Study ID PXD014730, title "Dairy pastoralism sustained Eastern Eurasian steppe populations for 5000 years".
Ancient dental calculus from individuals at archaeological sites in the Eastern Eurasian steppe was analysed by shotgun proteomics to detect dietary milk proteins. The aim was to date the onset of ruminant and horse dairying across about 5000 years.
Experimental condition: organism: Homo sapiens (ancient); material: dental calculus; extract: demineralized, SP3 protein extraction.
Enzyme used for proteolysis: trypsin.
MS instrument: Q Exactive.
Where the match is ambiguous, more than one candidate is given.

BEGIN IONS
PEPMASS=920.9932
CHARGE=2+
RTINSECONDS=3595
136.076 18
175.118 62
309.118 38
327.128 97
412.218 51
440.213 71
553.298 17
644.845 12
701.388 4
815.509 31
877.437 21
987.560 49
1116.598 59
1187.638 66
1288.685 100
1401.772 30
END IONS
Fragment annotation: {"y1": 175.118, "y7": 815.509, "y9": 987.560, "y10": 1116.598, "y11": 1187.638, "y12": 1288.685, "y12++": 644.845, "y13": 1401.772, "y13++": 701.388, "b3": 327.128, "b4": 440.213, "b5": 553.298, "b3-H2O": 309.118, "a4": 412.218}
Best match: [-17.0265]-QSQILTAEGDKQSAILR
Est. probability: 99%
Modifications: cyclisation to pyroglutamate on the N-terminus | Precursor mass error: +1.5 ppm | Backbone bonds with an ion: 8 of 16